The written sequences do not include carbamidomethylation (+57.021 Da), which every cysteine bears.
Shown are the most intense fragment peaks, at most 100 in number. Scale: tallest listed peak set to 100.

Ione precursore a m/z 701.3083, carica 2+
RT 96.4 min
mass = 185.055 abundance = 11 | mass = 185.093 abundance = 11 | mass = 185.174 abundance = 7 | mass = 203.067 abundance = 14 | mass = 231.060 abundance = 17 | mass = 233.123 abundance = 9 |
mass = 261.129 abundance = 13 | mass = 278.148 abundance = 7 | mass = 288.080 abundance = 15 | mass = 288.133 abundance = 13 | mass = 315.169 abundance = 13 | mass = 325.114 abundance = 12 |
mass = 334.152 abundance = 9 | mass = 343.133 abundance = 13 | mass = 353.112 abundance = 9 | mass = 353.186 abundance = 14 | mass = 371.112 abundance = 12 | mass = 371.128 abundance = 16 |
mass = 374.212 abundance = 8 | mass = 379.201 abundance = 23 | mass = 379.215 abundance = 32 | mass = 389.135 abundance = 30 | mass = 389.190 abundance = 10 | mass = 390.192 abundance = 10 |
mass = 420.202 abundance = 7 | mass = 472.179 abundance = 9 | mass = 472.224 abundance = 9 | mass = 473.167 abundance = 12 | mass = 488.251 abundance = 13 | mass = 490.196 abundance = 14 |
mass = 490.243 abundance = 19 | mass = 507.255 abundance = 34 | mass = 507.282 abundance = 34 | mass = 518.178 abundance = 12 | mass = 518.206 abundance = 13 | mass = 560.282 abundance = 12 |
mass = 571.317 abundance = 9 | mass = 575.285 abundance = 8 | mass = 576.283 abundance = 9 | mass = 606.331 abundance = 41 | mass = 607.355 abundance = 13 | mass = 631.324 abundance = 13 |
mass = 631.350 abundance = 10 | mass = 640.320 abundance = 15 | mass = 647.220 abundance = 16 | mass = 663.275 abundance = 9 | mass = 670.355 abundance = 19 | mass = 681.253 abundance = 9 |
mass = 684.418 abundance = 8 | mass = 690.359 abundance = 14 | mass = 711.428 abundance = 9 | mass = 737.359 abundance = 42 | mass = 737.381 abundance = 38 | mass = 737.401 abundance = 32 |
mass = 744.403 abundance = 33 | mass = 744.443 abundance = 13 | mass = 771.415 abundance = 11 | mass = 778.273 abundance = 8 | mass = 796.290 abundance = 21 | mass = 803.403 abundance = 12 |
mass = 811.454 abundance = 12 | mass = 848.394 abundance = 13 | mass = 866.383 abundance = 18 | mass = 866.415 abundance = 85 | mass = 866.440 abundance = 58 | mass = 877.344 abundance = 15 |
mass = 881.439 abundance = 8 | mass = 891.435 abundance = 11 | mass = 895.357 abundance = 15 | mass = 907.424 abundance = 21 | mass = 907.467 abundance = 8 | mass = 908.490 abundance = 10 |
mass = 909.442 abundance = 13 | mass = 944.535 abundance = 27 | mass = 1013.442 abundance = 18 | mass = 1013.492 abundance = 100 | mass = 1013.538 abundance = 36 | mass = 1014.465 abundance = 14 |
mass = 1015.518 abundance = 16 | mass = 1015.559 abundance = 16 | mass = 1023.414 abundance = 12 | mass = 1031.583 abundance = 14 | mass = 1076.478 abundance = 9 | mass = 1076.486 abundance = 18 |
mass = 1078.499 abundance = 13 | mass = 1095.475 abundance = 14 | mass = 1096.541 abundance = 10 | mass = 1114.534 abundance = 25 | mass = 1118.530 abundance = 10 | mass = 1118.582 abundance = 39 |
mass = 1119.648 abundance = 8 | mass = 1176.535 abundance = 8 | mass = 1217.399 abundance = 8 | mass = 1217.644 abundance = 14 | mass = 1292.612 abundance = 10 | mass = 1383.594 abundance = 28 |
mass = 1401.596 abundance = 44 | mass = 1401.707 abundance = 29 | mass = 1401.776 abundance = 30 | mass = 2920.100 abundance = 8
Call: DDGTFEMVQGFR (99%)
Theoretical neutral mass: 1400.6031 Da; Error: -0.7 ppm; Intensity explained: 33%; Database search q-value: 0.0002; Source protein: Glutamate dehydrogenase (D915_003019, A0A4E0RBR4); Position in protein: 103-114; Residues whose order the peaks leave open: G10-R12
Explained peaks:
* 379.215 = y3
* 606.331 = y5
* 737.381 = y6
* 866.415 = y7
* 1013.492 = y8
* 507.255 = y8^2
* 1114.534 = y9
* 231.060 = b2
* 288.080 = b3
* 389.135 = b4
* 796.290 = b7
* 895.357 = b8
* 1023.414 = b9
* 490.243 = y4-NH3
* 848.394 = y7-H2O
* 1096.541 = y9-H2O
* 371.128 = b4-H2O
* 518.178 = b5-H2O
* 647.220 = b6-H2O
* 778.273 = b7-H2O
* 877.344 = b8-H2O
* 203.067 = a2

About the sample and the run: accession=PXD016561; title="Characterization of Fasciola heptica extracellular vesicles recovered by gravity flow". Organism(s): Fasciola hepatica. Protease used: trypsin.